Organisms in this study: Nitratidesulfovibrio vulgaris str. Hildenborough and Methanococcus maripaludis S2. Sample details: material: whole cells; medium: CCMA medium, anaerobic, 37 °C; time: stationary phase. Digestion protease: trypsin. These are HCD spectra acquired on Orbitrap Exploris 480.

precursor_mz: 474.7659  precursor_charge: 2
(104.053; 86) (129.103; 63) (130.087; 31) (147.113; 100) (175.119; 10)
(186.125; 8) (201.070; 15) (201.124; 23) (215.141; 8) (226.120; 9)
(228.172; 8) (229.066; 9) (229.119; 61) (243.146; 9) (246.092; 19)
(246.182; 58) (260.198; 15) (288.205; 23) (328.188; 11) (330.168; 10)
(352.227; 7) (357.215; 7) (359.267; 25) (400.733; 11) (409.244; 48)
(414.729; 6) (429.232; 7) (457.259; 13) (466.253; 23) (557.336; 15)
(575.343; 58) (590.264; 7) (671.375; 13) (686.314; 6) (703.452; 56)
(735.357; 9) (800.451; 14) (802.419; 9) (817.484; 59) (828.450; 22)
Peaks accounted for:
147.113 y1
246.182 y2
359.267 y3
575.343 y5
352.227 y6++
817.484 y7
409.244 y7++
246.092 b2
590.264 b5
802.419 b7
129.103 y1-H2O
130.087 y1-NH3
228.172 y2-H2O
557.336 y5-H2O
800.451 y7-NH3
400.733 y7-NH3++
229.066 b2-NH3
686.314 b6-NH3
466.253 prec-NH3++
243.146 int NK
330.168 int SEL
104.053 immonium M
Likeliest peptide: MNKSELVK
Estimated confidence: 99%
Mods: none; Chemical formula: C40H73N11O13S; Calculated monoisotopic mass: 947.5110 Da; Precursor error: +6.6 ppm; Explained intensity: 68%; Cleavages seen: 6 of 7; Organism: Nitratidesulfovibrio vulgaris; Observed mass: 947.517 Da; Order not fixed by the main ion series: S4-E5